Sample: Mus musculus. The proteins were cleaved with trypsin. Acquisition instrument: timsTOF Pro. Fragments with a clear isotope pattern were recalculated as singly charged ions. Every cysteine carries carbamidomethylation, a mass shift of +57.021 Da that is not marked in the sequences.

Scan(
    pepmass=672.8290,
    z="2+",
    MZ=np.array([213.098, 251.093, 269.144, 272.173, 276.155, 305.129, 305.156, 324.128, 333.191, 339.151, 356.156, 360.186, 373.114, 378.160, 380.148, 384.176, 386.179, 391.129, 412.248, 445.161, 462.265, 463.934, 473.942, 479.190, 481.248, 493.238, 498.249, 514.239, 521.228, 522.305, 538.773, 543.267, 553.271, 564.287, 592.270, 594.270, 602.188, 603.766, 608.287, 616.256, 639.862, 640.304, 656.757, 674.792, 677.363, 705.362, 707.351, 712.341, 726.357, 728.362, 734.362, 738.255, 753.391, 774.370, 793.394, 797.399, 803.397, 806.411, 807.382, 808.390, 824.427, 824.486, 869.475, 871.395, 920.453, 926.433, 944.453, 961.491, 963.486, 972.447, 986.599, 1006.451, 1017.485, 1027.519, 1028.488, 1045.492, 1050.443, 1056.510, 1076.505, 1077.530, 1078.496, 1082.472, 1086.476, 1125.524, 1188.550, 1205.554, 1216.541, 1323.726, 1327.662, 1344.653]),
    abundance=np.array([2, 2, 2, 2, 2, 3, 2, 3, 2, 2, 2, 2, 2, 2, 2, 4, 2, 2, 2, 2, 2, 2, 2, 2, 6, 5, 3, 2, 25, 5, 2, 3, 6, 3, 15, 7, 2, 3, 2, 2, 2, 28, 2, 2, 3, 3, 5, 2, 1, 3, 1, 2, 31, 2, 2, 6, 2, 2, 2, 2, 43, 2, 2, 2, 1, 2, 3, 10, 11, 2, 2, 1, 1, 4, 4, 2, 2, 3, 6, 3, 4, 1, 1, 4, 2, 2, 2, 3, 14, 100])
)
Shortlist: {"[Delta:H(2)C(2)]-IEDHAISYTNR": 0.90}
Precursor mass error: -2.6 ppm | Explained intensity: 64% | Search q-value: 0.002 | Protein match: CUB and zona pellucida-like domain-containing protein 1 (Cuzd1, P70412) | Protein's organism: Mus musculus | Observed mass: 1343.643 Da
Identified fragments: 324.128 internal DHA, 384.176 b(3), 481.248 y(8)++, 493.238 a(4), 521.228 b(4), 553.271 y(4), 592.270 b(5), 594.270 y(10)-H2O++, 640.304 y(5), 677.363 a(6), 705.362 b(6), 753.391 y(6), 774.370 b(7)-H2O, 806.411 y(7)-H2O, 824.427 y(7), 944.453 y(8)-NH3, 961.491 y(8), 1056.510 b(9), 1076.505 y(9), 1188.550 y(10)-NH3, 1205.554 y(10), 1344.653 p